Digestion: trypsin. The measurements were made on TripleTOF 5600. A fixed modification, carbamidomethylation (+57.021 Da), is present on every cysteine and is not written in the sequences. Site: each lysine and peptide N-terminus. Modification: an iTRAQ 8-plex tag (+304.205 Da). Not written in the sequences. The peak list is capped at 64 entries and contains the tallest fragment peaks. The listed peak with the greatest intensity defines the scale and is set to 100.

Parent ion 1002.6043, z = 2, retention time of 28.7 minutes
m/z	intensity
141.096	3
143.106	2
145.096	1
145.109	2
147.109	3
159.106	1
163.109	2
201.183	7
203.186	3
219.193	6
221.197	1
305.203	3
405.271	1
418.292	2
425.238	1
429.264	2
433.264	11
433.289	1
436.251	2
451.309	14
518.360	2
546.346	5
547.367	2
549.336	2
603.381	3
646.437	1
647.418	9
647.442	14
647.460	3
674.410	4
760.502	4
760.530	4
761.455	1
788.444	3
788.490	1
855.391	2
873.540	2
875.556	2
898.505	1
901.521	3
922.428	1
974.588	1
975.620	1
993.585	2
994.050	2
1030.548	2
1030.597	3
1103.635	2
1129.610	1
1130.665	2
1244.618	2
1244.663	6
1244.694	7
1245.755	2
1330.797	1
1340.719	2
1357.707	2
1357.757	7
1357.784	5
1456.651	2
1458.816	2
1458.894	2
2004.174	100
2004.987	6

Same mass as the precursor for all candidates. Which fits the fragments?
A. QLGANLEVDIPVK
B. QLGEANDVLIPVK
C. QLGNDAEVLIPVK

(A)

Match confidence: confident
Interpreted peaks:
| m/z | ion |
|---|---|
| 647.44 | y3 |
| 433.26 | b1 |
| 1357.76 | b10 |
| 1244.69 | b9 |
| 546.35 | b2 |
| 760.53 | y4 |
| 674.41 | b4 |
| 1030.60 | b7 |
| 788.44 | b5 |
| 603.38 | b3 |
| 518.36 | a2 |
| 875.56 | y5 |
| 1340.72 | b10-NH3 |
| 993.59 | parent-H2O^2+ |
| 405.27 | a1 |
| 1330.80 | y9 |